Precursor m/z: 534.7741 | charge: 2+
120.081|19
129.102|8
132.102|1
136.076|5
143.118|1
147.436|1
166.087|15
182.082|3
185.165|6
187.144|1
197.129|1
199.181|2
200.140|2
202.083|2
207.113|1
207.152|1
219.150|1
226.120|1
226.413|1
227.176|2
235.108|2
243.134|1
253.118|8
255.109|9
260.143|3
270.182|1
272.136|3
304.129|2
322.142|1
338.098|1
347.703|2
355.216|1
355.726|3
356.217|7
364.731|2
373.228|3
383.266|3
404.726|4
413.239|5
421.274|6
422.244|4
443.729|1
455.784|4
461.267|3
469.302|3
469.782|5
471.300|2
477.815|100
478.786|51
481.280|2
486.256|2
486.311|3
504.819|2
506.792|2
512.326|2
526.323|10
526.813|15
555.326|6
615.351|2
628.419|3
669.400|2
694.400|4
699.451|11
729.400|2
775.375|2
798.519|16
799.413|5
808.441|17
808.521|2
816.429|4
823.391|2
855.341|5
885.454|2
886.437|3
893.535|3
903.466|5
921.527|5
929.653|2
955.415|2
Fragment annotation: 166.087 = y1 +F; 253.118 = y2 +S; 260.143 = b2 +MK; 373.228 = b3 +L; 486.311 = b4 +L; 615.351 = b5 +E; 729.400 = b6 +N; 816.429 = b7 +S; 903.466 = b8 +S; 235.108 = y2-H2O; 322.142 = y3-H2O; 355.216 = b3-H2O; 885.454 = b8-H2O; 886.437 = b8-NH3; 120.081 = imm. F
Peptide: MKLLENSSF (almost certain)
PTMs: none
Elemental formula: C47H77N11O15S
Calculated monoisotopic mass: 1067.5321 Da
Mass error: +1.4 ppm
Matched intensity: 16%
Bonds covered: 7 of 8
Taxon: Homo sapiens
Neutral mass: 1067.534 Da
Order taken from the database: M1-K2
Looks chimeric with: DRVALRNLL [z=2] - 132.102 = y1; 272.136 = b2; 555.326 = b5; 628.419 = y5; 699.451 = y6; 798.519 = y7

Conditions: Sample organism: Homo sapiens. Experimental condition: material: primary tumor tissue (colon); clinical group: colorectal adenocarcinoma; extract: HLA class I peptides (W6/32 immunoprecipitation). No protease was added before measurement. Instrument used: Orbitrap Ascend.